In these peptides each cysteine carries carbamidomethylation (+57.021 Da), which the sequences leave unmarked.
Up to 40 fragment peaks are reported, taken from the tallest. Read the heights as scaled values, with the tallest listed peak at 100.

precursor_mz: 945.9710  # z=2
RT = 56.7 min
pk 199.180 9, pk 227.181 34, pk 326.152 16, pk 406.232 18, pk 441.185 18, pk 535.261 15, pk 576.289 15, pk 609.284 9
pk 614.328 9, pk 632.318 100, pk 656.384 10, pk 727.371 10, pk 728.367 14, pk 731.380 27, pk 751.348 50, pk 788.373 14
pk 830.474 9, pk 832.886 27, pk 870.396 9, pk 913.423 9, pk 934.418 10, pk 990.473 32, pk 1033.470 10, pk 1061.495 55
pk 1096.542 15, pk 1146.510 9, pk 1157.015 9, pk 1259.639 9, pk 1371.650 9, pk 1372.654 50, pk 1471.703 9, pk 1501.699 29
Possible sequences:
#1 ILYPDEVACVVPEVCK	fairly high, 90%
Modified residues: only the fixed ones
Chemical formula: C84H135N19O26S2
Theoretical neutral mass: 1889.9267 Da
Bond coverage: 7 of 15
Protein match: Sodium/glucose cotransporter 2 (Slc5a2, Q923I7)
Order taken from the database: P4-A8, E13-K16
Fragment annotation: a2 = 199.180, y4 = 535.261, y5 = 632.318, y6 = 731.380, y13²⁺ = 751.348, y14²⁺ = 832.886, y8 = 990.473, b9 = 1061.495, b11 = 1259.639, y13 = 1501.699

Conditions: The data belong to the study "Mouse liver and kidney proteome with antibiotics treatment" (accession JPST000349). The origin of the sample is Mus musculus. The study asks how dysbiosis (altered gut flora, for example after antibiotic treatment) changes protein levels in mouse liver and kidney, focusing on drug-metabolizing enzymes and transporters relevant to pharmacokinetics. Sample details: material: kidney. Digestion of the proteins employed trypsin. Measured on TripleTOF 5600.